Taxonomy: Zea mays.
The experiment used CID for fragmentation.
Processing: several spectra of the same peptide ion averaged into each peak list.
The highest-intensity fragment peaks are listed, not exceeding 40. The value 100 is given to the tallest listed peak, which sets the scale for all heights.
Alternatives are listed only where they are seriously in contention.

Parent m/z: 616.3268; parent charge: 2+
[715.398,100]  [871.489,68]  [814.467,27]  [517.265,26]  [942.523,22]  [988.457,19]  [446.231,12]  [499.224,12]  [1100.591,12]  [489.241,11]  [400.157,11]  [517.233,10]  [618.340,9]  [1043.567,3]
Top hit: MGTAGVVVASSPR
Conf.: 99%
Chemical formula: C51H90N16O17S
Monoisotopic mass: 1230.6391 Da
Cleavages seen: 8 of 12
Explained peaks:
446.23,y(4)
517.27,y(5) +A
814.47,y(8) +VVV
871.49,y(9) +G
942.52,y(10) +A
1043.57,y(11) +T
1100.59,y(12) +G
517.23,b(6)
400.16,b(5)-H2O
499.22,b(6)-H2O
489.24,a(6)